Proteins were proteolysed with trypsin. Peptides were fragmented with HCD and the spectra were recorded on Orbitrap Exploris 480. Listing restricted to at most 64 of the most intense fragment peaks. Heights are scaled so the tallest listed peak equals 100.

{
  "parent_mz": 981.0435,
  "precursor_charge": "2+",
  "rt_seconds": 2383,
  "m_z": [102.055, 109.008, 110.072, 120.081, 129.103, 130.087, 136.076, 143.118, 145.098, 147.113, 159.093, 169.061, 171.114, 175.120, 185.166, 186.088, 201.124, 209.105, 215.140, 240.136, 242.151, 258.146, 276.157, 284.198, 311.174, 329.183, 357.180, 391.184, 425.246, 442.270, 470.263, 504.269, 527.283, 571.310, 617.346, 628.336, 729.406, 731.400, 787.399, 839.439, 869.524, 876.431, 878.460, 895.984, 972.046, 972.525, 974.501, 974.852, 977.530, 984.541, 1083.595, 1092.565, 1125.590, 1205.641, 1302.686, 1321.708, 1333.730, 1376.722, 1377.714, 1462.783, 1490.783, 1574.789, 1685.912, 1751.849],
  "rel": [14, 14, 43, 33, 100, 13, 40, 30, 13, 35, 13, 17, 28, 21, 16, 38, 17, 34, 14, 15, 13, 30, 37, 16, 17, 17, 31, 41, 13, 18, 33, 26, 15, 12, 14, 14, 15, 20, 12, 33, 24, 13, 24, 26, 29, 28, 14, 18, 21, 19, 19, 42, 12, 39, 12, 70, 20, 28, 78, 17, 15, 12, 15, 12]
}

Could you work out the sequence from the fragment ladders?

The neutral mass calculated from the precursor m/z 981.0435 and charge 2+ is 1960.072 Da.

The y ions, taken from the C-terminus, build up from water plus a proton (19.018):
y1 147.113: +128.095 = K
y2 276.157: +129.044 = E
y3 391.184: +115.027 = D
y4 504.269: +113.085 = L/I
y5 617.346: +113.077 = L/I
y6 731.400: +114.054 = N
y7 878.460: +147.060 = F
y8 977.530: +99.070 = V
y9 1092.565: +115.035 = D
y10 1205.641: +113.076 = L/I
y11 1333.730: +128.089 = K
y12 1462.783: +129.053 = E
From the final y ion to the whole peptide (MH+): 498.30 = a stretch of undetermined residues

For the b series, read from the N-terminus and start from a proton (1.007):
b2 171.114: +170.107 = a gap consistent with A + V, or G + L/I
b3 284.198: +113.084 = L/I
b ion 628.336: +344.138 = a stretch of undetermined residues
b ion 869.524: +241.188 = a gap consistent with K + L/I
b ion 984.541: +115.017 = D
b ion 1083.595: +99.054 = V
b ion 1685.912: +602.317 = a stretch of undetermined residues
Gap between the last b ion and the whole peptide (MH+, less water): 257.16 = a gap consistent with E + K, or R + T

Given the precursor mass, the b ion at 284.198 and the y ion at 1462.783 break bonds that are 215.11 apart: a gap consistent with N + T, or Q + S

These singly charged ions give only part of the sequence: <170.107>L<215.11>EKLDVFNLLDEK. L = Leu or Ile.

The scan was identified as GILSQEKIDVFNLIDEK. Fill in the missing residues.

Gap 170.107 -> GI (170.106)
Gap 215.11 -> SQ (215.091)
Peptide mass: 1960.052 Da (calculated).

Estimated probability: 0.99
Ions assigned: 147.113 y1, 276.157 y2, 391.184 y3, 504.269 y4, 617.346 y5, 731.400 y6, 878.460 y7, 977.530 y8, 1092.565 y9, 1205.641 y10, 1333.730 y11, 1462.783 y12, 839.439 y14 2+, 895.984 y15 2+, 171.114 b2, 284.198 b3, 628.336 b6, 869.524 b8, 984.541 b9, 1083.595 b10, 729.406 b13 2+, 1685.912 b15, 129.103 y1-H2O, 130.087 y1-NH3, 258.146 y2-H2O, 787.399 y13-NH3 2+, 143.118 a2, 972.046 parent-H2O 2+, 972.525 parent-NH3 2+, 201.124 internal-LS, 311.174 internal-LSQ-H2O, 329.183 internal-LSQ, 442.270 internal-ILSQ, 102.055 immonium E, 120.081 immonium F